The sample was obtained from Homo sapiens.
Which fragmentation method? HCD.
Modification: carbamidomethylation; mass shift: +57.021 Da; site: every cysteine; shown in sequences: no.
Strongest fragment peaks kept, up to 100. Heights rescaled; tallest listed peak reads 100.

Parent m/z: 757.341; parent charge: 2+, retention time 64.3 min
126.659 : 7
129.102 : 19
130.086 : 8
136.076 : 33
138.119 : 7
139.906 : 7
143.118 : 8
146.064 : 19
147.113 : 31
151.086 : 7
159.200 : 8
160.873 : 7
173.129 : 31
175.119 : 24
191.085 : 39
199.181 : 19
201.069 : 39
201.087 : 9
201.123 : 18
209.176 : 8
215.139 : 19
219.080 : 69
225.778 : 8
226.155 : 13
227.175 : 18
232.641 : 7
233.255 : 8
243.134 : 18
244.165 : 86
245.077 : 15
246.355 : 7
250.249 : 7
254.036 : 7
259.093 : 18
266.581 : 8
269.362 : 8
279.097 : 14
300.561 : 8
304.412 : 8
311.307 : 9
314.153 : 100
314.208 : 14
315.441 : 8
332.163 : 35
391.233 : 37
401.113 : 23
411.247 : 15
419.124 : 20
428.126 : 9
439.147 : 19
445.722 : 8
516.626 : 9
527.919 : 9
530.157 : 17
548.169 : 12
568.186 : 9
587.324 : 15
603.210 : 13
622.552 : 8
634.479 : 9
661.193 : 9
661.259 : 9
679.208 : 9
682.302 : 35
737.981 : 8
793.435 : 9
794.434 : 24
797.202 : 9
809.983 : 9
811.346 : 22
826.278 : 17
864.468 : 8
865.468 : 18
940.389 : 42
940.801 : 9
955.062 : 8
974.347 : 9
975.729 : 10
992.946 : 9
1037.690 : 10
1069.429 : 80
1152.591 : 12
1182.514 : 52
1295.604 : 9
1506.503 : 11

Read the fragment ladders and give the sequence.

Precursor record: m/z 757.341 | charge 2+ | neutral mass 1512.667 Da.

y-ion ladder, read starting at the C-terminus, from H2O plus a proton (19.018):
y1 147.113: +128.095 = K
y2 244.165: +97.052 = P
y3 391.233: +147.068 = F
y5 682.302: +291.069 = a gap that could be C(+57.02) + M
y6 811.346: +129.044 = E
y7 940.389: +129.043 = E
y8 1069.429: +129.040 = E
y9 1182.514: +113.085 = L/I
y10 1295.604: +113.090 = L/I
Difference between MH+ and the last y ion: 218.07 = a gap that could be A + M(+15.99), or M + S

Series: b; read from: N-terminus; start: a proton (1.007):
b2 219.080: +218.073 = a gap that could be A + M(+15.99), or M + S
b3 332.163: +113.083 = L/I

From these steps alone: (218.073 Da)LLEEE(291.069 Da)FPK. L is written for L/I.

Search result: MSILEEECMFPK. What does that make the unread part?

MS accounts for the 218.073 gap (calc. 218.073).
C(cam)M accounts for the 291.069 gap (calc. 291.071).
Calculated mass 1512.666 Da; observed 1512.667 Da.

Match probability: 99%
Assignments: 314.153: b(3)-H2O, 244.165: y(2), 1069.429: y(8), 219.080: b(2), 1182.514: y(9), 940.389: y(7), 191.085: a(2), 201.069: b(2)-H2O, 391.233: y(3), 332.163: b(3), 682.302: y(5), 147.113: y(1), 173.129: int(SI-CO), 401.113: int(EEC-H2O), 811.346: y(6), 419.124: int(EEC), 439.147: int(CMF), 215.139: int(LE-CO), 129.102: y(1)-H2O, 199.181: int(IL-CO), 201.123: int(SI), 243.134: int(LE), 259.093: int(EE), 227.175: int(IL), 314.208: int(SIL), 226.155: y(2)-H2O, 548.169: int(EEEC), 1295.604: y(10), 568.186: int(ECMF), 130.086: y(1)-NH3